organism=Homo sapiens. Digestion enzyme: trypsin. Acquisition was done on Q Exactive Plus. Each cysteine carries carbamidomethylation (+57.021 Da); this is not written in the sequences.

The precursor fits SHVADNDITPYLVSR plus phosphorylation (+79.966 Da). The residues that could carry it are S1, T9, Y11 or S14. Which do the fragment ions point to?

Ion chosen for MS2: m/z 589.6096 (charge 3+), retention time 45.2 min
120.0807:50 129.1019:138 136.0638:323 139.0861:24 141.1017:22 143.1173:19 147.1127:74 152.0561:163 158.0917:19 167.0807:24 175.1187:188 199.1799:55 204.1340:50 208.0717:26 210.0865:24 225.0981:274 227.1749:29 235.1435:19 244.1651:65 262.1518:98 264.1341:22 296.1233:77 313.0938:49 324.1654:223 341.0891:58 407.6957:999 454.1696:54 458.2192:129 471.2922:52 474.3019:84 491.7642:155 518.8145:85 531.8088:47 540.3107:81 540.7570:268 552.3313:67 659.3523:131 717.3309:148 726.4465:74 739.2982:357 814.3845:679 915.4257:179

The site of modification is Y11; the peptide is SHVADNDITPY[Phospho]LVSR. The signal assigned to y6²⁺ at 407.6957, y5 at 717.3309 and y6 at 814.3845 is compatible with Y11 and not with T9. Compatible with y2 at 262.1518 and y4 at 474.3019: Y11. Not compatible: S14. Y11 fits y6²⁺ at 407.6957, b7 at 739.2982 and y6 at 814.3845; the alternative, S1, fails to.

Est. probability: 99%
Fragment annotation: 158.0917 y1-NH3, 175.1187 y1, 225.0981 b2, 262.1518 y2, 313.0938 int. PY[Phospho]-CO, 324.1654 b3, 341.0891 int. PY[Phospho], 407.6957 y6²⁺, 454.1696 int. PY[Phospho]L, 458.2192 y7²⁺, 474.3019 y4, 717.3309 y5, 739.2982 b7, 814.3845 y6, 915.4257 y7